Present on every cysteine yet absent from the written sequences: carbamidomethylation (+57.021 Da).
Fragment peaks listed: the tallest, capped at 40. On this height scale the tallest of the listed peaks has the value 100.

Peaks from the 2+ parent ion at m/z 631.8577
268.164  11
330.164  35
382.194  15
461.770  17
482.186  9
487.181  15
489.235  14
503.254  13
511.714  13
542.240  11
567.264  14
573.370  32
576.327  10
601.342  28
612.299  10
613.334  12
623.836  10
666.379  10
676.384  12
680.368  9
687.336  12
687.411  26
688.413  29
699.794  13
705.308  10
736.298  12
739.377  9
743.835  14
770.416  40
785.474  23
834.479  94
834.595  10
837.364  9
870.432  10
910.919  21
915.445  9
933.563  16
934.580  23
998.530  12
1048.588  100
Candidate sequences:
#1 TLDVFNITIAR, 99%
Elemental formula: C57H95N15O17; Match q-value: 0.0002; Protein: Intermembrane lipid transfer protein VPS13A (Vps13a, Q5H8C4); Neutral mass: 1261.701 Da; Stretches of unproven order: T1-D3, I7-R11
Fragment annotation:
573.37 → y5
687.41 → y6
834.48 → y7
330.16 → b3

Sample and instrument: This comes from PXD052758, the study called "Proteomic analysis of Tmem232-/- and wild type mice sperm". Species: Mus musculus. Recorded for this sample: material: sperm from caudal epididymis; time: 8 weeks old; multiplexed genotypes: Tmem232 knockout and wild type. Enzyme used for proteolysis: trypsin. Tandem mass spectra were obtained on timsTOF Pro. Fragments with a clear isotope pattern were recalculated as singly charged ions.